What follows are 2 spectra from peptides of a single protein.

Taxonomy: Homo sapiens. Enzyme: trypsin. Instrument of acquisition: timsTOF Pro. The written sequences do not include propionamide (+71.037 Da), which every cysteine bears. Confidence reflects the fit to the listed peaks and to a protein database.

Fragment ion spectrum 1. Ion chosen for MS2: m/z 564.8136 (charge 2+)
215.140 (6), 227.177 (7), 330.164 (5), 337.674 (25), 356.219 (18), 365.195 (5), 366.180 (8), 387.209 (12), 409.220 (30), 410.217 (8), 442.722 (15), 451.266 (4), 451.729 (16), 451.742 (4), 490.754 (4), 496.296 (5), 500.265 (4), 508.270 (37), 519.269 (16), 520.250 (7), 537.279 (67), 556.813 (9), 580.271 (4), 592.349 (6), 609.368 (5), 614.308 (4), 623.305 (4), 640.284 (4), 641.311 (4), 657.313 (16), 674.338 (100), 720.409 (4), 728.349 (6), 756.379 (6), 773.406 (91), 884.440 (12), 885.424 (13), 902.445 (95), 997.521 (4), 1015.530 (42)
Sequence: ILEVHQFSR (99%)
Marked peaks: 674.338 -> y5, 902.445 -> y7, 773.406 -> y6, 537.279 -> y4, 1015.530 -> y8, 508.270 -> y8(2+), 409.220 -> y3, 337.674 -> y5(2+), 356.219 -> b3, 451.729 -> y7(2+), 657.313 -> y5-NH3, 519.269 -> y4-H2O, 442.722 -> y7-H2O(2+), 885.424 -> y7-NH3, 387.209 -> y6(2+), 884.440 -> y7-H2O, 366.180 -> internal EVH, 227.177 -> b2, 520.250 -> y4-NH3, 592.349 -> b5, 756.379 -> y6-NH3, 365.195 -> internal VHQ, 997.521 -> y8-H2O, 720.409 -> b6

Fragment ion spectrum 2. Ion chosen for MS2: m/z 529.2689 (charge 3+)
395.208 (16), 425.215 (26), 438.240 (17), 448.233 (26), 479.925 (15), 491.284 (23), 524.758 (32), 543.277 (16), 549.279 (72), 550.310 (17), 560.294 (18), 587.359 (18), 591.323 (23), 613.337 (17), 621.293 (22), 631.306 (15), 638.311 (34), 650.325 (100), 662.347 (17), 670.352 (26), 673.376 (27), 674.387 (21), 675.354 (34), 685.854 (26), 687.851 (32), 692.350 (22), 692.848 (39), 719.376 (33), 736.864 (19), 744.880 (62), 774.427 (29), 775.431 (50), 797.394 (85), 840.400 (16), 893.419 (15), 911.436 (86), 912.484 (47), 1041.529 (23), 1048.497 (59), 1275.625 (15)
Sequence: PNVNIHNFTTSWR (99%)
Marked peaks: 650.325 -> y5, 911.436 -> y7, 797.394 -> y6, 549.279 -> y4, 744.880 -> y12(2+), 1048.497 -> y8, 675.354 -> b6, 638.311 -> y10(2+), 687.851 -> y11(2+), 524.758 -> y8(2+), 425.215 -> b4, 448.233 -> y3, 395.208 -> b7(2+), 1275.625 -> y10, 893.419 -> y7-H2O

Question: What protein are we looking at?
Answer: Spectrin beta chain, non-erythrocytic 1 (SPTBN1, Q01082).